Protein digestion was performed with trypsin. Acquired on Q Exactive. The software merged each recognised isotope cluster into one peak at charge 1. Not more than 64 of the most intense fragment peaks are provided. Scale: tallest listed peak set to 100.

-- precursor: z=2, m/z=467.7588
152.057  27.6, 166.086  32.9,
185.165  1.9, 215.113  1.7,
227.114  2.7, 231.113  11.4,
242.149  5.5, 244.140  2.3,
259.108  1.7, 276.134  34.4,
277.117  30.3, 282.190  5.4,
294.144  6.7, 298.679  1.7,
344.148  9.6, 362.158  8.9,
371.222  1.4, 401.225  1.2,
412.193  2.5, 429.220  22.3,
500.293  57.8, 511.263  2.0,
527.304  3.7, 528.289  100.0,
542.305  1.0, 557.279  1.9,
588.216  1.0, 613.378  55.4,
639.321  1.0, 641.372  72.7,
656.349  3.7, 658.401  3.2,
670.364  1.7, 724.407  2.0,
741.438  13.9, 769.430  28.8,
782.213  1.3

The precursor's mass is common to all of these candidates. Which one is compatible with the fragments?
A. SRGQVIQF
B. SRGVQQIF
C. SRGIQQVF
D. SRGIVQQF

A = SRGQVIQF.

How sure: high, 99%
Peak assignments:
| m/z | ion |
|---|---|
| 528.289 | b5 |
| 641.372 | b6 |
| 500.293 | a5 |
| 613.378 | a6 |
| 276.134 | y2-H2O |
| 166.086 | y1 |
| 277.117 | y2-NH3 |
| 769.430 | b7 |
| 429.220 | b4 |
| 741.438 | a7 |
| 294.144 | y2 |
| 242.149 | internal IQ |
| 227.114 | b2-NH3 |
| 412.193 | b4-NH3 |
| 244.140 | b2 |
| 511.263 | b5-NH3 |
| 215.113 | b4 2+ |
| 401.225 | a4 |